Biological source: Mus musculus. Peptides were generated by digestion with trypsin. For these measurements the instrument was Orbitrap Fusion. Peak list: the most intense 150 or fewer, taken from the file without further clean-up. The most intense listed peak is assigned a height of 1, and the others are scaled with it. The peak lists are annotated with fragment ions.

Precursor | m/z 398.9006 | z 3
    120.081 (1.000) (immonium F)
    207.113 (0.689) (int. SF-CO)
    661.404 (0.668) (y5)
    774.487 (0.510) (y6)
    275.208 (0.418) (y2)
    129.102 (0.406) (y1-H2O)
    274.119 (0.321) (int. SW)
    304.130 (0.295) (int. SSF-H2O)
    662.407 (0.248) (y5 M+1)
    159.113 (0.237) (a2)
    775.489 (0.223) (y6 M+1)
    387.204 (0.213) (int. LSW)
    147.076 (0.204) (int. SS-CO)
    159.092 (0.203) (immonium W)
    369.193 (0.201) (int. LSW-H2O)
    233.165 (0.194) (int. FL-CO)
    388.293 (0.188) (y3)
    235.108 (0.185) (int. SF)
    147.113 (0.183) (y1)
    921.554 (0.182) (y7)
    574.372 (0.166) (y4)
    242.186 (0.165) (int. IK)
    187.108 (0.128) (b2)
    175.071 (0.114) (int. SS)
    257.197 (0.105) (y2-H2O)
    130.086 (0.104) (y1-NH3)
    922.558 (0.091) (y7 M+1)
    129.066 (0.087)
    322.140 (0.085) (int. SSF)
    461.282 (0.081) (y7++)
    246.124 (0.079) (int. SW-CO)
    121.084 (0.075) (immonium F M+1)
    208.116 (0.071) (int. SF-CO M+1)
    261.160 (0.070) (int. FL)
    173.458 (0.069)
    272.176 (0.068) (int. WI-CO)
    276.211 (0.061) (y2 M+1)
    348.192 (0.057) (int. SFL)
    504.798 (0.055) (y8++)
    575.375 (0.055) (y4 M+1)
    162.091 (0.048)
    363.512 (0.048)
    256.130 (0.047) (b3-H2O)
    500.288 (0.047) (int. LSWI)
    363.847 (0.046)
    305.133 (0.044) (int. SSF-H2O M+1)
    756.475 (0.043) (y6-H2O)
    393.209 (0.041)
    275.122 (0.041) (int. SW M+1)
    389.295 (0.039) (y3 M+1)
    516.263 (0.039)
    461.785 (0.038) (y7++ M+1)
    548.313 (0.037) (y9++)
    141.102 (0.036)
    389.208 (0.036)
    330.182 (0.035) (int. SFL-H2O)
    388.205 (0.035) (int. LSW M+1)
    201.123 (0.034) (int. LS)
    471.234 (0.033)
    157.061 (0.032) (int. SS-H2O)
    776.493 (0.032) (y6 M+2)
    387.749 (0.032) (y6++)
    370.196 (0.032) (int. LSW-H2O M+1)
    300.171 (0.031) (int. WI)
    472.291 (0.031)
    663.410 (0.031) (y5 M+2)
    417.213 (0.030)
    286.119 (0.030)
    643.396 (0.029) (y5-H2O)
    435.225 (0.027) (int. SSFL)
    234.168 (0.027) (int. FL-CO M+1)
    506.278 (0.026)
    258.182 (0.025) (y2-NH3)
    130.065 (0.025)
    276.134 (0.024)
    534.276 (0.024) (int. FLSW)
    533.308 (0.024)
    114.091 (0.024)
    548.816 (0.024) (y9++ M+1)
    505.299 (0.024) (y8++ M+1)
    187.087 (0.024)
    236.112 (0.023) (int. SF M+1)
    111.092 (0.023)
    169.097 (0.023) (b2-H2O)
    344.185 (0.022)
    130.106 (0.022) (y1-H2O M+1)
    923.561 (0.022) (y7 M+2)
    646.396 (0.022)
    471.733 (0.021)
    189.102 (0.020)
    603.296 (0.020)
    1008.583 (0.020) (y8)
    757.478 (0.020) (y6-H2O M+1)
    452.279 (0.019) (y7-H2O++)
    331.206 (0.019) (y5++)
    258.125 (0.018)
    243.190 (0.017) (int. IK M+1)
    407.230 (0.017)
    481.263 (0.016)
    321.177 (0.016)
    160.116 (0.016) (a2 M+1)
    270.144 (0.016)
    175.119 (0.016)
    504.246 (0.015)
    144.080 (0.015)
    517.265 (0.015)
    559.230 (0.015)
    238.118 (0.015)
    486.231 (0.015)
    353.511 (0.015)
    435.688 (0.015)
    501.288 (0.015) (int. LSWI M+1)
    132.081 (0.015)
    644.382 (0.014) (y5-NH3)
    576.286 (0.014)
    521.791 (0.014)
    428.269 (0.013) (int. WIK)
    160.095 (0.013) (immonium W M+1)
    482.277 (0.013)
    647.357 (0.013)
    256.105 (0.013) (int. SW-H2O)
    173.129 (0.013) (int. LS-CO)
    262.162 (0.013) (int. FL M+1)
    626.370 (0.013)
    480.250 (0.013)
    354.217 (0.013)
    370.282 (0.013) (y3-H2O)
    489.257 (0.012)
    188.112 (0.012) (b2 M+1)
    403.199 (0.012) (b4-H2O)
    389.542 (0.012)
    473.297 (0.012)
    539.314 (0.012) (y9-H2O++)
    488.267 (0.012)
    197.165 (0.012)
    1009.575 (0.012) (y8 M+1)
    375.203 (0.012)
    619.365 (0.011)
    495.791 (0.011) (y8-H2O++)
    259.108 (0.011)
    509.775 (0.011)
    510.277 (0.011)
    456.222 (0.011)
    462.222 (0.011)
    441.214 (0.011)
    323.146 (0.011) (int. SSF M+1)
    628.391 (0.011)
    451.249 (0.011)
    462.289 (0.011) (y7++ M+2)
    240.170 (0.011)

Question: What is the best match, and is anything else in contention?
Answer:
  VSSFLSWIKK 99%

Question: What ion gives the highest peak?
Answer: Assignment for m/z 120.081: immonium F, i.e. the immonium ion of phenylalanine.

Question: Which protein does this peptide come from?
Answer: Granzyme B(G,H) (Gzmb, P04187), residues 233 to 242.

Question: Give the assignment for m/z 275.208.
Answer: Assignment for m/z 275.208: y2, i.e. the last 2 residues (KK), charge 1+.